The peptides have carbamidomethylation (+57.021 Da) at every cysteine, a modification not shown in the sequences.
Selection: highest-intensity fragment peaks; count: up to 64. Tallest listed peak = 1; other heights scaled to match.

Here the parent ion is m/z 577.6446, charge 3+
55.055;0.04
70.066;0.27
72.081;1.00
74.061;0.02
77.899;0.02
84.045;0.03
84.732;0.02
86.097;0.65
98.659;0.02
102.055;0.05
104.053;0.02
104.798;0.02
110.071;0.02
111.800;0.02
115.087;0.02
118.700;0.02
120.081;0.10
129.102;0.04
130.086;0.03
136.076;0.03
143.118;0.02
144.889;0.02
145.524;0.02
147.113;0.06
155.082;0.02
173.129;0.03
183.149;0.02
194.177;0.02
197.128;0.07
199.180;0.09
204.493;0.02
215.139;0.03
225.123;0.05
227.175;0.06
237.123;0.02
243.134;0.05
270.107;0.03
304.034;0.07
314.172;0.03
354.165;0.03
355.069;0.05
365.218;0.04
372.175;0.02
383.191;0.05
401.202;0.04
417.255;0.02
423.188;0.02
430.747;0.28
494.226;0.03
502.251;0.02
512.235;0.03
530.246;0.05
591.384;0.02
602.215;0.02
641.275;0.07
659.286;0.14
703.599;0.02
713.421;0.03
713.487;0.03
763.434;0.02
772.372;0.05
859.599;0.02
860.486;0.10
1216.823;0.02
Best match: EIESAELVPGDLIAFK (confident)
Error: -1.1 ppm
Share of listed intensity explained: 83%
Backbone bonds with an ion: 10 of 15
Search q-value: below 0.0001
Measured neutral mass: 1729.912 Da
Residues the ladder does not order: E1-I2, S4-A5, G10-D11, A14-F15
Ions assigned:
m/z 70.066: immonium P
m/z 72.081: immonium V
m/z 74.061: y1++
m/z 84.045: immonium E-H2O
m/z 86.097: immonium L/I
m/z 102.055: a1+
m/z 120.081: immonium F
m/z 129.102: y1-H2O+
m/z 130.086: y1-NH3+
m/z 147.113: y1+
m/z 155.082: int PG
m/z 197.128: int VP
m/z 199.180: int LI-CO
m/z 215.139: a2+
m/z 225.123: b2-H2O+
m/z 227.175: int LI
m/z 243.134: b2+
m/z 270.107: int PGD
m/z 314.172: int AEL
m/z 354.165: b3-H2O+
m/z 365.218: y3+
m/z 372.175: b3+
m/z 383.191: int PGDL
m/z 401.202: int IESA
m/z 430.747: y8++
m/z 502.251: a5+
m/z 512.235: b5-H2O+
m/z 530.246: b5+
m/z 591.384: y5+
m/z 641.275: b6-H2O+
m/z 659.286: b6+
m/z 763.434: y7+
m/z 772.372: b7+
m/z 860.486: y8+

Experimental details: This sample is of Cryptococcus neoformans VNI origin. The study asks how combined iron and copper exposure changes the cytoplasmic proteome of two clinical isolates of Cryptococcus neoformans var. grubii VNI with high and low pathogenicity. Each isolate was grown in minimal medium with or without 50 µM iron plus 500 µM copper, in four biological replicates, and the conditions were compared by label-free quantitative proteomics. Sample conditions: strain: clinical isolate 2807 (VNI); material: cytoplasmic protein extract of yeast cells; medium: minimal medium. Cleavage enzyme: trypsin. Acquired on Q Exactive HF.